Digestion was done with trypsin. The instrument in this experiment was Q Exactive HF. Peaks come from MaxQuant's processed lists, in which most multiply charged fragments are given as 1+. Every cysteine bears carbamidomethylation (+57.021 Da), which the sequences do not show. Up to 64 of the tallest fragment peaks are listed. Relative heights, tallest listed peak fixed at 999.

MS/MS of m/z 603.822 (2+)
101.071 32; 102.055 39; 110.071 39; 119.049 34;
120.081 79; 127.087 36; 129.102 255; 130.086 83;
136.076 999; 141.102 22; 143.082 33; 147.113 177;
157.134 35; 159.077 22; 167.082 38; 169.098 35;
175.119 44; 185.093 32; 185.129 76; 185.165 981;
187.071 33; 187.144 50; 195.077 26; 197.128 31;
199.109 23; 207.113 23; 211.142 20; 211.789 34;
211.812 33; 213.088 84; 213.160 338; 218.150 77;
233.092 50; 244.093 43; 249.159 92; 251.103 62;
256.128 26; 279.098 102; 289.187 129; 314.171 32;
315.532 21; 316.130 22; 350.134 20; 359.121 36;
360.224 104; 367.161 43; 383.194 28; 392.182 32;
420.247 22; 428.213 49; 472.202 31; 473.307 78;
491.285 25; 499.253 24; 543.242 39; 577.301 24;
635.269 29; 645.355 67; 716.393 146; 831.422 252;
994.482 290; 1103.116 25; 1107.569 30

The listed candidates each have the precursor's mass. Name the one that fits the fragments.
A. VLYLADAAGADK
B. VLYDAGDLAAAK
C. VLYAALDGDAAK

The answer is B. Totals of matched b and y ions: 5 for A, 11 for B and 7 for C.

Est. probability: 99%
Fragment annotation:
- y1-18, 129.102
- y1-17, 130.086
- immonium Y, 136.076
- int(AA), 143.082
- y1, 147.113
- int(LA-28), 157.134
- int(DA-28), 159.077
- int(LA), 185.129
- a2, 185.165
- int(DA), 187.071
- b2, 213.160
- y2, 218.150
- int(DAG), 244.093
- int(YD-28), 251.103
- int(YD), 279.098
- y3, 289.187
- int(YDA), 350.134
- int(DAGD), 359.121
- y4, 360.224
- int(LYD), 392.182
- y5, 473.307
- y7, 645.355
- y8, 716.393
- y9, 831.422
- y10, 994.482
- y11, 1107.569